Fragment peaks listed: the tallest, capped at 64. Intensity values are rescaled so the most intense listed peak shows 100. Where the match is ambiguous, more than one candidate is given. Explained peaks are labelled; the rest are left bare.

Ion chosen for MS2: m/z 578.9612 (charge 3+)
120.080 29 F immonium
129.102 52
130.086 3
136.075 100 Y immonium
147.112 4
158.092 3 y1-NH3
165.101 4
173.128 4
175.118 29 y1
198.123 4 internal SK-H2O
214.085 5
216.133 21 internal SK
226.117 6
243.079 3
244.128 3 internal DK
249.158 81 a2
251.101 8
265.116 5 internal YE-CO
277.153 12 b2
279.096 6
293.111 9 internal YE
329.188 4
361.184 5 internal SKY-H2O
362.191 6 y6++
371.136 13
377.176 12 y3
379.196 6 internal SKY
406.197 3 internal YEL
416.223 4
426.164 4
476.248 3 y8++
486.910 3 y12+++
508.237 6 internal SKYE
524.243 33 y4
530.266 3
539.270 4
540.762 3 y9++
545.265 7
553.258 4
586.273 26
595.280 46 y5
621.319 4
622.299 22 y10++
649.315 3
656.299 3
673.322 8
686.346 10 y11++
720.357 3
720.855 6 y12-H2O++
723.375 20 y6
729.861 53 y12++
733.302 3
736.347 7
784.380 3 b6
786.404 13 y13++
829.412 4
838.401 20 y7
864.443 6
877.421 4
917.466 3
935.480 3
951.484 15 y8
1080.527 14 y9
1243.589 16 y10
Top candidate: YISKYELDKAFSDR
Match probability: 99%
Other possibilities: none found
Modifications: none
Theoretical neutral mass: 1733.8625 Da
Matched intensity: 74%
Cleavages seen: 12 of 13
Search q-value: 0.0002
Source protein: Complement C3 (C3, P01024)
Precursor neutral mass: 1733.862 Da

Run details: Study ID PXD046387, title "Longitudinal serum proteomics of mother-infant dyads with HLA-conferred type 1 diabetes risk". Species: Homo sapiens. Digested with trypsin. Fragment spectra were generated by HCD and measured on Q Exactive HF.